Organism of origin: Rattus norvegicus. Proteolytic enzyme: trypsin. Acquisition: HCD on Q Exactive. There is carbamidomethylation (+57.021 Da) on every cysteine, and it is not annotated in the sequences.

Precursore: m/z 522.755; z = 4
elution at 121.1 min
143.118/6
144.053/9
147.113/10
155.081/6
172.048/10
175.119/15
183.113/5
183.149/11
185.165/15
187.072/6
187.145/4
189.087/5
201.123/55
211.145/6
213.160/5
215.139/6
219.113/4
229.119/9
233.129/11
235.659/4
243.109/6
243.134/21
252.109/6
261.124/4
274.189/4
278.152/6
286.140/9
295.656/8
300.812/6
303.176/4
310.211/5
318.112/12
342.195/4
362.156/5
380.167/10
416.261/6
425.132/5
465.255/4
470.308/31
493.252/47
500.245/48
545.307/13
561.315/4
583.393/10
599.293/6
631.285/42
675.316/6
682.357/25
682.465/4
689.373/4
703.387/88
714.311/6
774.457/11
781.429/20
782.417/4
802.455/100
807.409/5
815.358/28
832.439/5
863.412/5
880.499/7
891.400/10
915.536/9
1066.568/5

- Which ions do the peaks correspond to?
    175.119 y1
  303.176 y2
  416.261 y3
  545.307 y4
  682.357 y5
  781.429 y6
  880.499 y7
  1066.568 y9
  500.245 b4
  631.285 b5
  891.400 b7
  863.412 a7
  286.140 DAV internal
  318.112 MDA internal

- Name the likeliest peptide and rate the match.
  DRLDMPYMDAVVHEIQR
Confidence: 0.99

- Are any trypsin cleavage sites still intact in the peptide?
  n = 1; after R2.